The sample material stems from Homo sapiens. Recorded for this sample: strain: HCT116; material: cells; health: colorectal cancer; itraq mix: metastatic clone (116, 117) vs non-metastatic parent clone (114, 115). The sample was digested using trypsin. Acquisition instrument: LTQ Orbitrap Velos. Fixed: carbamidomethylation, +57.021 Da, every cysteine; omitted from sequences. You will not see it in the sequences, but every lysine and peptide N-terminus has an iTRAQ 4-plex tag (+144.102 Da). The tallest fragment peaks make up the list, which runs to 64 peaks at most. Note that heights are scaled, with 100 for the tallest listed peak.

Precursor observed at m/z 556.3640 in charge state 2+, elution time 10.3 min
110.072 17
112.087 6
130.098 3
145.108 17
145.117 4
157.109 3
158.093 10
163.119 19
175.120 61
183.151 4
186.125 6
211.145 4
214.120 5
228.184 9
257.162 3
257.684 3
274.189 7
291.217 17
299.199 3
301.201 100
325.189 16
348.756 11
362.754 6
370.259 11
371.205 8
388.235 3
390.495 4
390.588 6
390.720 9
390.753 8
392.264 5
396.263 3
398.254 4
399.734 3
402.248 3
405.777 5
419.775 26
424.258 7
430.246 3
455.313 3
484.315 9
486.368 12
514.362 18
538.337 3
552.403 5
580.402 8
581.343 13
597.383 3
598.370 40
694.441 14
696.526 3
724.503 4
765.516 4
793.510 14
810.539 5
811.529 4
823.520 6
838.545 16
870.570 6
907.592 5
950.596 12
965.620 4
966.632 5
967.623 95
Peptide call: PKPINVR (high, 98%)
Modifications: only the fixed ones
Theoretical neutral mass: 1110.7117 Da
Error: +1.6 ppm
Explained intensity: 35%
Backbone bonds with an ion: 5 of 6
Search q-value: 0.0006
Peaks accounted for:
175.120 y1 +R
274.189 y2 +V
388.235 y3 +N
598.370 y5 +PI
870.570 y6 +K
514.362 b2 +PK
724.503 b4 +PI
362.754 b4^2
838.545 b5 +N
419.775 b5^2
157.109 y1-18
158.093 y1-17
257.162 y2-17
371.205 y3-17
581.343 y5-17
486.368 a2
325.189 int(PIN)
424.258 int(PINV)
112.087 R-17 immonium